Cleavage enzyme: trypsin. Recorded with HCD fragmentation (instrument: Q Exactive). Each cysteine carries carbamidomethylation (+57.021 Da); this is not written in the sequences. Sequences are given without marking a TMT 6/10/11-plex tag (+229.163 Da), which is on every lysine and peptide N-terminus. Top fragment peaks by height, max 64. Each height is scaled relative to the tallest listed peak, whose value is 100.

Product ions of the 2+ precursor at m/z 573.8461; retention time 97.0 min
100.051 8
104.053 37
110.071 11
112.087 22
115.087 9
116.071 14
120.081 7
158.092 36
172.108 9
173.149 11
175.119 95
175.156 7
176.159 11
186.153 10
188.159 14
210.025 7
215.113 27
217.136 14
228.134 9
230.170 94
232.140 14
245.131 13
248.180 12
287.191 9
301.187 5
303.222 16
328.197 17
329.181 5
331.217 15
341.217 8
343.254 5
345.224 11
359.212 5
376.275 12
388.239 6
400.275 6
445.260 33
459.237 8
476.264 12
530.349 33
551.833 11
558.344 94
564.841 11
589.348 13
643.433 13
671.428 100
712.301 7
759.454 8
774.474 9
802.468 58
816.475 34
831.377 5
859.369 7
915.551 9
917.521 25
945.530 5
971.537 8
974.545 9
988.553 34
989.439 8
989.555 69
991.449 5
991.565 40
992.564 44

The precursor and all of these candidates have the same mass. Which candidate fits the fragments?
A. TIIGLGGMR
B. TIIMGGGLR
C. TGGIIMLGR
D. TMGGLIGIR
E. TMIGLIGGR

It's C: TGGIIMLGR. Compare the matched b and y ions: 3 for A, 5 for B, 14 for C, 5 for D and 5 for E.

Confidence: confident
Annotated peaks: imm(M) at 104.053, imm(R-NH3) at 112.087, y1-NH3 at 158.092, y1 at 175.119, y2-NH3 at 215.113, int(IM-CO) at 217.136, int(GGI) at 228.134, whole tag at 230.170, y2 at 232.140, int(IM) at 245.131, a1 at 303.222, y3-NH3 at 328.197, b1 at 331.217, int(GGII) at 341.217, y3 at 345.224, b2 at 388.239, b3 at 445.260, y4-NH3 at 459.237, y4 at 476.264, a4 at 530.349, b4 at 558.344, p-H2O++ at 564.841, y5 at 589.348, a5 at 643.433, b5 at 671.428, y7 at 759.454, a6 at 774.474, b6 at 802.468, y8 at 816.475, b7 at 915.551